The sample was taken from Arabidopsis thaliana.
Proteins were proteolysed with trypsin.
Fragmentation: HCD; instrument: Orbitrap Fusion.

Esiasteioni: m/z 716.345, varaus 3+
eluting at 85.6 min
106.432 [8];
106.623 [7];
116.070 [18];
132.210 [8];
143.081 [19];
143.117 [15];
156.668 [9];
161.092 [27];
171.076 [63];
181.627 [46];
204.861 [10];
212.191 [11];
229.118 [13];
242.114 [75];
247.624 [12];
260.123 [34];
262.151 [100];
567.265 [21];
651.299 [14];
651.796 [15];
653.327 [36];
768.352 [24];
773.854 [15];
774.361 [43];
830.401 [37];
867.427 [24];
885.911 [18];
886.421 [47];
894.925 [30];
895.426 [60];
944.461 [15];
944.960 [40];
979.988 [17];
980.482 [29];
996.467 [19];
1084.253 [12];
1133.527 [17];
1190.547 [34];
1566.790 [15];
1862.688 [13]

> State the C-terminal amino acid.
Arginine, symbol R.

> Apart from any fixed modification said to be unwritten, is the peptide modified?
None to report.

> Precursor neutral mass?
Take the m/z, subtract 1.00728, multiply what remains by 3, and you get 2146.013 Da.

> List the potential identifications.
STAVELLDQGHEVDIYDSR (99%)

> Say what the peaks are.
161.092 → a2
171.076 → b2-H2O
229.118 → VE internal
242.114 → b3-H2O
260.123 → b3
262.151 → y2
567.265 → y9 2+
651.299 → y11-NH3 2+
651.796 → y11-NH3 2+ iso1
653.327 → y5
768.352 → y6
773.854 → y13 2+
830.401 → y14 2+
867.427 → y7
885.911 → y15-H2O 2+
886.421 → y15-NH3 2+
894.925 → y15 2+
895.426 → y15 2+ iso1
944.461 → y16 2+
979.988 → y17 2+
980.482 → y17 2+ iso1
996.467 → y8
1133.527 → y9
1190.547 → y10

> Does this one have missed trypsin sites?
The peptide contains none.

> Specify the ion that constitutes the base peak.
The signal at m/z 262.151 corresponds to y2, namely the last 2 residues (SR), charge 1+.

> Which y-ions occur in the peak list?
y2, y5, y6, y7, y8, y9, y10, y13, y14, y15, y16 and y17.

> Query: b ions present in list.
b3.